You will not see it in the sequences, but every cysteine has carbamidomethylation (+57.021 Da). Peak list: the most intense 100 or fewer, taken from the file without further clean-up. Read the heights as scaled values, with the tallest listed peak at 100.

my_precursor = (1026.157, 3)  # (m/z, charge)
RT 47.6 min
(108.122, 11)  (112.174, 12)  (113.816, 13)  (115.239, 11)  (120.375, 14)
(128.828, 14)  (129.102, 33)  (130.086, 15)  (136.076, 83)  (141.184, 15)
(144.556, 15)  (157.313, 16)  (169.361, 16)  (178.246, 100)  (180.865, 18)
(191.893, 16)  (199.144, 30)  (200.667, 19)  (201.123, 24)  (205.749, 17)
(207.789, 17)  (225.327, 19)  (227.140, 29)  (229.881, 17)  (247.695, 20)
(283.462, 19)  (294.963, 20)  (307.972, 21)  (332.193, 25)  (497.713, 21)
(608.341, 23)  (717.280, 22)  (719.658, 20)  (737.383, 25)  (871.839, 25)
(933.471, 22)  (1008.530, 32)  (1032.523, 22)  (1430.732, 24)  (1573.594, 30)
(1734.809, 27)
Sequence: SKENAFELEMDVTPASM[Oxidation]ATTGIELYNAK
Conf.: speculative
Other contenders: SKENAFELEM[Oxidation]DVTPASMATTGIELYNAK [speculative]
The site of the modification is ambiguous.
Precursor neutral mass: 3075.449 Da
Fragment matches (first sequence):
| m/z | ion |
|---|---|
| 129.102 | y1-H2O |
| 130.086 | y1-NH3 |
| 136.076 | Y immonium |
| 201.123 | y2-NH3 |
| 332.193 | y3 |
| 608.341 | y5 |
| 737.383 | y6 |
| 1008.530 | y9 |

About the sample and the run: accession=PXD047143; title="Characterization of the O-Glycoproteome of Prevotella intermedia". In terms of species, the sample is from Prevotella intermedia ATCC 25611 = DSM 20706. Experimental condition: strain: ATCC 25611. Digestion enzyme: trypsin. Instrument for these spectra: Orbitrap Fusion Lumos.